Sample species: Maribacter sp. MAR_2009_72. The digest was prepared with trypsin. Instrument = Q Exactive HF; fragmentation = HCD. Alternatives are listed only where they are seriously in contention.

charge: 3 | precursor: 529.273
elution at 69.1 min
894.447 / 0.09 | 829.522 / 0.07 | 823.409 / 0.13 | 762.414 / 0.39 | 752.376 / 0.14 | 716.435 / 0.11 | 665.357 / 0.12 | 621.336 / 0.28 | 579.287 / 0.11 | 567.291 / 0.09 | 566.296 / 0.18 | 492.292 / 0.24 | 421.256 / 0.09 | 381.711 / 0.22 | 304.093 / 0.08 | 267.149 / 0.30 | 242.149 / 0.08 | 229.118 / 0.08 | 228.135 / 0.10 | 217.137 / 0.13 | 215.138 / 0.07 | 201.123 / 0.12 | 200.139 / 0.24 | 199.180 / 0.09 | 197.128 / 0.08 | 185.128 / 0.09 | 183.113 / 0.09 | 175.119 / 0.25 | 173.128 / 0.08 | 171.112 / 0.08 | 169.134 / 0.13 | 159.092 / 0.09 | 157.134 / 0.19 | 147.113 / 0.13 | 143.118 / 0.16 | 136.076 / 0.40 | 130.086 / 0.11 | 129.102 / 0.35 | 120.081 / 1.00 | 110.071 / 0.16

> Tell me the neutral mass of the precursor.
Take the m/z, subtract 1.00728, multiply what remains by 3, and you get 1584.797 Da.

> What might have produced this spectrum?
ALGLSSYAAMEAFVR (confident)

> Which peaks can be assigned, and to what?
- 120.081: immonium F
- 136.076: immonium Y
- 143.118: int(LG-CO)
- 157.134: a2
- 171.112: int(LG)
- 173.128: int(LS-CO)
- 175.119: y1
- 183.113: int(LS-H2O)
- 185.128: b2
- 201.123: int(LS)
- 242.149: b3
- 421.256: y3
- 492.292: y4
- 621.336: y5
- 752.376: y6
- 823.409: y7
- 894.447: y8

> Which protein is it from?
Glucosamine-6-phosphate deaminase (nagB, A0ABU7IW73, Maribacter cobaltidurans), residues 624 to 638.

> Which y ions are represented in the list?
y1, y3, y4, y5, y6, y7 and y8.